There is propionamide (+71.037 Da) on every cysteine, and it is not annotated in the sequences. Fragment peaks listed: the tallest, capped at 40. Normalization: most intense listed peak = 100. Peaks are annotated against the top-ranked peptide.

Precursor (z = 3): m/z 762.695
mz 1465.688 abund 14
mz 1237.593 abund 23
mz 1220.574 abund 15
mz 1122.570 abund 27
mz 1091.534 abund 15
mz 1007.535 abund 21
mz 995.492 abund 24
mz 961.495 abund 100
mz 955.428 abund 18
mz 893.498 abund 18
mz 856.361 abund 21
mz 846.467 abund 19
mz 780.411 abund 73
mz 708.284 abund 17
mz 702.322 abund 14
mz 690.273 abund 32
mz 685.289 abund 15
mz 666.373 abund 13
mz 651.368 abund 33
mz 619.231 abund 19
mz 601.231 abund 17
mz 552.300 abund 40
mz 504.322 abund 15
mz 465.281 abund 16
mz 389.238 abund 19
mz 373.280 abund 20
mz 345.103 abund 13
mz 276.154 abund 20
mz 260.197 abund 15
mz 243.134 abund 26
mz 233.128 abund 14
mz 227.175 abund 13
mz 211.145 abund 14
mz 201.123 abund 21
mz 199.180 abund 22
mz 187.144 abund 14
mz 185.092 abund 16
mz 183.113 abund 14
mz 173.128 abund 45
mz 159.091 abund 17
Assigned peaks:
276.154	y2
389.238	y3
552.300	y4
651.368	y5
780.411	y6
893.498	y7
1007.535	y8
1122.570	y9
1237.593	y10
1465.688	y12
708.284	b7
1220.574	y10-NH3
619.231	b6-H2O
690.273	b7-H2O
243.134	internal IE
345.103	internal DDN
Match: ETGSFDAIEVDDNLEVYLEK
Estimated confidence: 99%
Modified residues: none; Elemental formula: C100H152N22O39; Calculated monoisotopic mass: 2285.0587 Da; Explained intensity: 44%; Cleavages seen: 11 of 19; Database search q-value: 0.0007; Source protein: Putative auto-transporter adhesin, head GIN domain (SAMN05444388_103180, A0A1M5KRB3); Residues: 50-69; Taxon: Flavobacterium johnsoniae; Residues whose order the peaks leave open: E1-A7, E9-V10, E19-K20

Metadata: Derived from Flavobacterium johnsoniae. The sample: strain: CJ1827 (streptomycin-resistant derivative of ATCC 17061); material: cell lysate; medium: Casitone Yeast Extract (CYE); extract: anti-GFP co-immunoprecipitation after DSSO cross-linking. For digestion, trypsin was used. Instrument = Q Exactive Plus. Fragment m/z values are singly charged equivalents where a charge could be assigned, and as recorded otherwise.